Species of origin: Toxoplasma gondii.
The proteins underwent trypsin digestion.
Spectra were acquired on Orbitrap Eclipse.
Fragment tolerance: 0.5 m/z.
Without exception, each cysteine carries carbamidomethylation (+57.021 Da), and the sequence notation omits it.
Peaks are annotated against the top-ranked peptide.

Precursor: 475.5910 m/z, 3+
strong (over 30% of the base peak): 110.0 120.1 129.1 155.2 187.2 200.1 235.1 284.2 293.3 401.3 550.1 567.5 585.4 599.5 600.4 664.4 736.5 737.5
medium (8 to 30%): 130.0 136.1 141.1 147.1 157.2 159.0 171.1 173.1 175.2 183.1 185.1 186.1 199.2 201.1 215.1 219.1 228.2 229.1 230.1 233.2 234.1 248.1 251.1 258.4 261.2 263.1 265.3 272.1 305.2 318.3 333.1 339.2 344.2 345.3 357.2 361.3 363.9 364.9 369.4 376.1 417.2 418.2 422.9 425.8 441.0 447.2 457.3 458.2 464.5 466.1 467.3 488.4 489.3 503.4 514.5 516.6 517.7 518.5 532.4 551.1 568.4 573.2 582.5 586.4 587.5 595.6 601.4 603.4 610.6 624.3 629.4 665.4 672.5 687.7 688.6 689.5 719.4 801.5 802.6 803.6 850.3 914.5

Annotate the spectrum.
147.1 (y1 +K); 248.1 (y2 +T); 305.2 (y3 +G); 567.5 (y5 +M[Oxidation]D); 284.2 (y5^2); 664.4 (y6 +P); 333.1 (y6^2); 801.5 (y7 +H); 401.3 (y7^2); 914.5 (y8 +I); 514.5 (y9^2 +L); 550.1 (y10^2 +A); 599.5 (y11^2 +V); 228.2 (b2 +NL); 624.3 (b6); 503.4 (b9^2 +HPM[Oxidation]); 200.1 (a2); 110.0 (Imm-H); 568.4 (y5 M+1); 665.4 (y6 M+1); 802.6 (y7 M+1)

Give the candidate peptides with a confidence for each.
NLVALIHPM[Oxidation]DGTK
Confidence in the match: 0.99

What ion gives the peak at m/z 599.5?
The peak at m/z 599.5 belongs to y11^2, i.e. the last 11 residues (VALIHPMDGTK), charge 2+.

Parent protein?
fructose-bisphosphatase (TGME49_205380, A0A125YRB2), residues 141 to 153.

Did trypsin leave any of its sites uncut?
Zero missed sites.